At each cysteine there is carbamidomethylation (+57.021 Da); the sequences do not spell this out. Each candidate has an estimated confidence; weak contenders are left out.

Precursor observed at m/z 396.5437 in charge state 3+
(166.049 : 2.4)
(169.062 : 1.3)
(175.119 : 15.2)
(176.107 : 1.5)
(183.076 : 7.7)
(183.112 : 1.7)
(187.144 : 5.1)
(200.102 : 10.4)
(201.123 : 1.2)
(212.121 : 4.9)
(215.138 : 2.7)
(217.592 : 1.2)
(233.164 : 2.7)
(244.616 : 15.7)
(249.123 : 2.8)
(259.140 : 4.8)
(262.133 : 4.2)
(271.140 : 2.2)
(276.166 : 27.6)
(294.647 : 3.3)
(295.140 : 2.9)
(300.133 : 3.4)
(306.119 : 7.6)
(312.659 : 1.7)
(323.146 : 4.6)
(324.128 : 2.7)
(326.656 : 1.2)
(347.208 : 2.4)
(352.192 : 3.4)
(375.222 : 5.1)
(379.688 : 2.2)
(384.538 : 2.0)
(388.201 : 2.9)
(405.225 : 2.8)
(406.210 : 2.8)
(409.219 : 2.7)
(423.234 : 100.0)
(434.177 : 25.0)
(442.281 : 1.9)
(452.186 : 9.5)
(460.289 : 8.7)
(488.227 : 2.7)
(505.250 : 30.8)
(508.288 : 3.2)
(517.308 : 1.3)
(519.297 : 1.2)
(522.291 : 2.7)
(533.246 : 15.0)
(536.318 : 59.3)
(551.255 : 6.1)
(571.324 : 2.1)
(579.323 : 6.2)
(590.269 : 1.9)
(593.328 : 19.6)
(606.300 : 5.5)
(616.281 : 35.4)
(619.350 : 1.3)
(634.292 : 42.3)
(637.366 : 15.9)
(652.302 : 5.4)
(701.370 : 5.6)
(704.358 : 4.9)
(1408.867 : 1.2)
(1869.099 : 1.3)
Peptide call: EGHQVTLFTR
ID confidence: 99%
Chemical formula: C52H82N16O16
Calculated monoisotopic mass: 1186.6095 Da
Mass error: -0.2 ppm
Share of listed intensity explained: 63%
Bonds covered: 7 of 9
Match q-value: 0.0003
Measured neutral mass: 1186.609 Da
Stretches of unproven order: E1-H3
What each peak is:
mz,ion
175.119,y1
276.166,y2
423.234,y3
212.121,y3(2+)
536.318,y4
637.366,y5
324.128,b3
452.186,b4
551.255,b5
652.302,b6
326.656,b6(2+)
259.140,y2-NH3
405.225,y3-H2O
406.210,y3-NH3
519.297,y4-NH3
619.350,y5-H2O
169.062,b2-H2O
306.119,b3-H2O
434.177,b4-H2O
217.592,b4-H2O(2+)
533.246,b5-H2O
634.292,b6-H2O
183.112,internal VT-H2O
187.144,internal TL-CO
201.123,internal VT
215.138,internal TL
249.123,internal FT
323.146,internal GHQ

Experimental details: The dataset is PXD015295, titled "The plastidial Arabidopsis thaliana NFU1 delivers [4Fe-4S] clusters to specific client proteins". The specimen is from Arabidopsis thaliana. Conditions of this sample: material: seedlings; time: 14 days; extract: anti-GFP co-immunoprecipitate. Cleaved with trypsin. Instrument of acquisition: Q Exactive. Note that fragments of known charge are reported as if singly charged.